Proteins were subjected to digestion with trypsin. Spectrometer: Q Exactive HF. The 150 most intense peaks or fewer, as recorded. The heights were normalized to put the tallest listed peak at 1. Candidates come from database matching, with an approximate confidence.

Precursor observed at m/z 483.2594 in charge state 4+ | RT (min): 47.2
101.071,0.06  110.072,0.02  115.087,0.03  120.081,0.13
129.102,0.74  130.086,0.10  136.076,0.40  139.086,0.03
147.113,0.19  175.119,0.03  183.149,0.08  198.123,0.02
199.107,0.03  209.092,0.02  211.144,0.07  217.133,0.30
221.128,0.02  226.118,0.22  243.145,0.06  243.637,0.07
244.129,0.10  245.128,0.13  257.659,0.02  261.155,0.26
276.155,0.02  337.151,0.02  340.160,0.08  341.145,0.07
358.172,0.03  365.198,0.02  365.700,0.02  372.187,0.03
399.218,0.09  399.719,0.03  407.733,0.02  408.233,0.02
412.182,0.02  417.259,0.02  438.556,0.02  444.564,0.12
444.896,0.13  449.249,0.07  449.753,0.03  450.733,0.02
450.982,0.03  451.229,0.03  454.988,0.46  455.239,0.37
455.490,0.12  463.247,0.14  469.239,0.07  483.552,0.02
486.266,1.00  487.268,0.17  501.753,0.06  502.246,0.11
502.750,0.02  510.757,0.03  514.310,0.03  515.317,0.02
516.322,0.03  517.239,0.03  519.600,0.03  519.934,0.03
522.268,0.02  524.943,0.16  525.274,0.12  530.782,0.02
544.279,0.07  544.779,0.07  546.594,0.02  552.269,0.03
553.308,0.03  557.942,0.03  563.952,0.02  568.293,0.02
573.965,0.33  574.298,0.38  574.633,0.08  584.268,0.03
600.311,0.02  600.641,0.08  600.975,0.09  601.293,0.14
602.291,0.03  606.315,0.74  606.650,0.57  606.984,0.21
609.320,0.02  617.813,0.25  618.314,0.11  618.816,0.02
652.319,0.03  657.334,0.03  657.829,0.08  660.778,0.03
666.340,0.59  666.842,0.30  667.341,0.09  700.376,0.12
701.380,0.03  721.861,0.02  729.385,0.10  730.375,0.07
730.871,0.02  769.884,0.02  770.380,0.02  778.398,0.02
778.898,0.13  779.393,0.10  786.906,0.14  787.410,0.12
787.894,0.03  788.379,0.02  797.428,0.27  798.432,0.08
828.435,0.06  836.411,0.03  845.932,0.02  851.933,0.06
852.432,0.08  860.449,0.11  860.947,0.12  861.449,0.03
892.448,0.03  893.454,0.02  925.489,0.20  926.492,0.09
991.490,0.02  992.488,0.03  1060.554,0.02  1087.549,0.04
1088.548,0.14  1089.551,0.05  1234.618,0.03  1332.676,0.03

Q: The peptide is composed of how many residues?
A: 16 residues in total.

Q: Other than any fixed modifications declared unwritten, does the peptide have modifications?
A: The answer is no.

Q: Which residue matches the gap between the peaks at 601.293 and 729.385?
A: Between the peaks lies a gap of 128.092, matching lysine (K), for which the residue mass is 128.095.

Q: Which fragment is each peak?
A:
- 147.11: y(1) +K
- 261.16: y(2) +N
- 486.27: y(4) +PQ
- 243.64: y(4) 2+
- 601.29: y(5) +D
- 729.39: y(6) +K
- 365.20: y(6) 2+
- 892.45: y(7) +Y
- 510.76: y(8) 2+ +Q
- 652.32: y(11) 2+ +PAD
- 786.91: y(13) 2+ +IR
- 524.94: y(13) 3+
- 860.45: y(14) 2+ +F
- 573.97: y(14) 3+
- 606.32: y(15) 3+ +P
- 454.99: y(15) 4+
- 211.14: b(2) +IP
- 129.10: y(1)-H2O
- 130.09: y(1)-NH3
- 243.15: y(2)-H2O
- 244.13: y(2)-NH3
- 372.19: y(3)-NH3
- 469.24: y(4)-NH3
- 584.27: y(5)-NH3
- 501.75: y(8)-H2O 2+
- 502.25: y(8)-NH3 2+
- 721.86: y(12)-NH3 2+
- 778.40: y(13)-NH3 2+
- 851.93: y(14)-NH3 2+
- 183.15: a(2)
- 198.12: int(PQ-CO)
- 217.13: int(PF-CO)
- 226.12: int(PQ)
- 245.13: int(PF)
- 340.16: int(PQN)
- 341.15: int(DPQ)
- 412.18: int(PADQ)
- 417.26: int(FIR)
- 514.31: int(PFIR)
- 101.07: imm(Q)
- 120.08: imm(F)
- 136.08: imm(Y)
- 365.70: y(6) 2+ isotope
- 455.24: y(15) 4+ isotope
- 455.49: y(15) 4+ 2nd isotope
- 487.27: y(4) isotope
- 502.75: y(8)-NH3 2+ isotope
- 525.27: y(13) 3+ isotope
- 574.30: y(14) 3+ isotope
- 574.63: y(14) 3+ 2nd isotope
- 602.29: y(5) isotope
- 606.65: y(15) 3+ isotope
- 606.98: y(15) 3+ 2nd isotope
- 787.41: y(13) 2+ isotope
- 852.43: y(14)-NH3 2+ isotope
- 860.95: y(14) 2+ isotope
- 861.45: y(14) 2+ 2nd isotope
- 893.45: y(7) isotope

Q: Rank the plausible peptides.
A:
- IPFIRPADQYKDPQNK | almost certain, 99%